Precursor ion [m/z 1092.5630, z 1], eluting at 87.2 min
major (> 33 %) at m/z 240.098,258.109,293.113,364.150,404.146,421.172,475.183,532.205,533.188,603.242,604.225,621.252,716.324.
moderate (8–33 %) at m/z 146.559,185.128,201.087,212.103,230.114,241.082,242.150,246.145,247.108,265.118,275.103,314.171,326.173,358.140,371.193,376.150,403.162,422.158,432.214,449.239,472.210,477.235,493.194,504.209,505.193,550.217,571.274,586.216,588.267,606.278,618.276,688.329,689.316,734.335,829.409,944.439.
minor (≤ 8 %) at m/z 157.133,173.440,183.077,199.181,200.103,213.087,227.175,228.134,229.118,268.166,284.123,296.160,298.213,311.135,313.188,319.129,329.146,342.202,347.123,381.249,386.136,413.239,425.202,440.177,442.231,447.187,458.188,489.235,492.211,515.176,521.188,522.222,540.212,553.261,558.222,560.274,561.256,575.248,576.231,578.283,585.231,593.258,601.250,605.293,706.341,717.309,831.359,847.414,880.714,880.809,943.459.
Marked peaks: y(2) +NI at 246.145, b(2) +QE at 258.109, b(3) +Y at 421.172, b(4) +E at 550.217, b(5) +A at 621.252, b(6) +L at 734.335, b(7) +L at 847.414, y(2)-H2O at 228.134, b(4)-H2O at 532.205, b(4)-NH3 at 533.188, b(5)-H2O at 603.242, b(5)-NH3 at 604.225, b(6)-H2O at 716.324, b(6)-NH3 at 717.309, b(7)-H2O at 829.409, b(8)-H2O at 943.459, b(8)-NH3 at 944.439, a(2) at 230.114, a(4) at 522.222, a(5) at 593.258, a(6) at 706.341, internal EAL-H2O at 296.160, internal ALL at 298.213, internal EAL at 314.171, internal YEA at 364.150, internal EYE-H2O at 404.146, internal EYE at 422.158, internal YEAL at 477.235, internal EYEA at 493.194
Sequence: QEYEALLNI
Probability: 99%
PTMs: none
Molecular formula: C49H77N11O17
Theoretical neutral mass: 1091.5499 Da
Error: +5.3 ppm
Backbone bonds with an ion: 6 of 8
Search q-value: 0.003
Protein: Keratin, type I cytoskeletal 18 (KRT18, P05783)
Residues: 361-369
Protein's organism: Homo sapiens
Observed mass: 1091.556 Da

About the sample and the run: Material from Homo sapiens was analysed. HLA class I immunopeptidome of a patient-derived epithelioid mesothelioma cell line, explored to find candidate tumor antigens (cancer testis antigens, endogenous retrovirus-derived and modified peptides) for vaccines. HLA-I peptides were immunoprecipitated from one cell line and fractionated into 10 pooled RP-HPLC fractions, each analysed by LC-MS/MS. The samples were not digested with a protease. Spectrometer: Orbitrap Fusion.